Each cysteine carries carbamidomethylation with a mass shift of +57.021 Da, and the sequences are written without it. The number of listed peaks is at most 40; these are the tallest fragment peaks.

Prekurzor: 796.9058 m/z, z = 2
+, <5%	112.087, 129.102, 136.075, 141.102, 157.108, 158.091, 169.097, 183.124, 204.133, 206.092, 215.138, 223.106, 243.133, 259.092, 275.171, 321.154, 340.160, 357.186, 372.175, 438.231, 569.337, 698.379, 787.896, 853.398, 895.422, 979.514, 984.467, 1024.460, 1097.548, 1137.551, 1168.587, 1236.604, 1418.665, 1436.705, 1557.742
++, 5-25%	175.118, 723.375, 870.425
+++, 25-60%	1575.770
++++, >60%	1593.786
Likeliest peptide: RAEVIEGDNLASYR 99%
Chemical formula: C67H109N21O24; Theoretical neutral mass: 1591.7954 Da; Intensity explained: 37%; Bond coverage: 10 of 13; Residues whose order the peaks leave open: A2-E3, G7-D8, S12-Y13
Fragment assignments:
723.375,y6
870.425,b8
175.118,y1
984.467,b9
698.379,b6
136.075,imm(Y)
895.422,y8
1236.604,y11
357.186,b3
158.091,y1-NH3
112.087,imm(R-NH3)
340.160,b3-NH3
1168.587,b11
787.896,p-H2O++
321.154,y2-NH3
1137.551,y10
1097.548,b10
1024.460,y9
1436.705,y13
157.108,y1-H2O
569.337,b5
853.398,b8-NH3

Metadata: The digestion used trypsin. The measurements were made on Q Exactive. Fragments with a clear isotope pattern were recalculated as singly charged ions.